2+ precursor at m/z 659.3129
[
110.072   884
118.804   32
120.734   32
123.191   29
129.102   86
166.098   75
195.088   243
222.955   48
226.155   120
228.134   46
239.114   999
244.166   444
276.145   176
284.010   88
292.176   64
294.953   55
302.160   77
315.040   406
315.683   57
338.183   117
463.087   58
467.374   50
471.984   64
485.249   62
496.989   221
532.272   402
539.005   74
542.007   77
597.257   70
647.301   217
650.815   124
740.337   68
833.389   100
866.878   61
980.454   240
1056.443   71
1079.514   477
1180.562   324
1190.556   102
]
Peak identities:
  244.166 y2+ +PK
  532.272 y5+ +SSN
  647.301 y6+ +N[Deamidated]
  833.389 y7+ +W
  980.454 y8+ +F
  1079.514 y9+ +V
  1180.562 y10+ +T
  239.114 b2+ +HT
  338.183 b3+ +V
  485.249 b4+ +F
  129.102 y1-H2O+
  226.155 y2-H2O+
  1056.443 b9-H2O+
  110.072 Imm-H
Putative peptide: HTVFWN[Deamidated]SSNPK (prob. 95%)
Modified residues: deamidation on N6
Calculated monoisotopic mass: 1316.6150 Da
Precursor mass error: -2.8 ppm
Protein match: Ephrin-A1 (EFNA1, P20827)
Protein positions: 21-31
Taxon: Homo sapiens

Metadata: The specimen is from Homo sapiens. The peptides result from digestion with trypsin. MS2 fragmentation method: HCD.